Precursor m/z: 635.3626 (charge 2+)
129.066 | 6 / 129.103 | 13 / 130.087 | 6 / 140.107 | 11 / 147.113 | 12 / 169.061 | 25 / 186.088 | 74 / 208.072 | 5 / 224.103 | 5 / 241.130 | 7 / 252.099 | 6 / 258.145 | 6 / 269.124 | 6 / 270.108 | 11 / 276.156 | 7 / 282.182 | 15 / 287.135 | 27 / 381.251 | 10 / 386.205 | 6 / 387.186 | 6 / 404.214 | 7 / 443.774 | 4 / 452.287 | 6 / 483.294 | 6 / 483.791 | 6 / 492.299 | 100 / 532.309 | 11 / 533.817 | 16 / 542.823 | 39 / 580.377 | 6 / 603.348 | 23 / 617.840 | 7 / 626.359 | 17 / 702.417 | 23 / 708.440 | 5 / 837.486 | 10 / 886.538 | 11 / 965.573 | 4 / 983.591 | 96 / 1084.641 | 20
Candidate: GQTPK(prop)VAKQEK, high, 90%
Modified residues: propionylation on K5
Theoretical neutral mass: 1268.7089 Da
Share of listed intensity explained: 91%
Cleavages seen: 9 of 10
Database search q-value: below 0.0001
Protein match: Ubiquitin-like FUBI-ribosomal protein eS30 fusion protein (FAU, P62861)
Organism: Homo sapiens
Precursor neutral mass: 1268.711 Da
Identified fragments: 129.103 y1-H2O+, 130.087 y1-NH3+, 147.113 y1+, 169.061 b2-NH3+, 186.088 b2+, 258.145 y2-H2O+, 269.124 b3-H2O+, 270.108 b3-NH3+, 276.156 y2+, 282.182 int PK(prop), 287.135 b3+, 381.251 int PK(prop)V, 386.205 y3-H2O+, 387.186 y3-NH3+, 404.214 y3+, 443.774 y7++, 452.287 int PK(prop)VA, 483.294 y8-H2O++, 483.791 y8-H2O++ isotope, 492.299 y8++, 532.309 y4+, 533.817 y9-H2O++, 542.823 y9++, 603.348 y5+, 626.359 precursor-H2O++, 702.417 y6+, 708.440 int PK(prop)VAKQ, 886.538 y7+, 965.573 y8-H2O+, 983.591 y8+, 1084.641 y9+

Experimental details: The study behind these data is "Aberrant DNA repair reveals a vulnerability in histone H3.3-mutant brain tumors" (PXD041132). This sample is of Homo sapiens origin. Sample details: strain: U2OS; material: cells (histone gel bands from total extract). Digestion enzyme: trypsin. Instrument: Q Exactive HF (fragmentation by HCD).